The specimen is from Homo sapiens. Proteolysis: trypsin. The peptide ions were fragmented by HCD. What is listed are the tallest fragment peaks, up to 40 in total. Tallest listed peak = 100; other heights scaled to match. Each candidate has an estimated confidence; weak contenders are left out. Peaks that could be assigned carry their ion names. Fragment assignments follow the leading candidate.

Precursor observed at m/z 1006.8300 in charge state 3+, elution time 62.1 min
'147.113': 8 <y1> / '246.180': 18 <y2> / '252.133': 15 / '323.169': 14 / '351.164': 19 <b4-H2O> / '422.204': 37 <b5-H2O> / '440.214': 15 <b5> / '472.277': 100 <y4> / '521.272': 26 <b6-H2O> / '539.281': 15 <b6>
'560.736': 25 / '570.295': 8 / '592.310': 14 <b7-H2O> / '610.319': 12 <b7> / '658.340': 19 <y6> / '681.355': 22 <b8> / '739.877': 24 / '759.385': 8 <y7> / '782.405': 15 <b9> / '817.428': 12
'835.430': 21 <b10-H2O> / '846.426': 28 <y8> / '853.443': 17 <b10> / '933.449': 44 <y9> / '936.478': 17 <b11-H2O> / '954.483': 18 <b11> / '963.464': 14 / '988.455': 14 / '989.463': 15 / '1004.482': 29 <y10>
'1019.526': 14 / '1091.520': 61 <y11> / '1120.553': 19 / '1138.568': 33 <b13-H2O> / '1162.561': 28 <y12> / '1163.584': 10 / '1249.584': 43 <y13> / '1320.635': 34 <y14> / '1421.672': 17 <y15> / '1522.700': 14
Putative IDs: {"EPAAAVAATATTTPATATTASASASSTGEPEVK": 0.99}
PTMs: none; Formula: C125H208N34O52; Error: +0.2 ppm; Explained intensity: 78%; Bond coverage: 20 of 32; From protein: Forkhead box protein K1 (FOXK1, P85037); Position in protein: 671-703; Protein's organism: Homo sapiens; Observed mass: 3017.468 Da; Order not shown by the fragments: E1-A5, T12-T18, G28-E29, P30-E31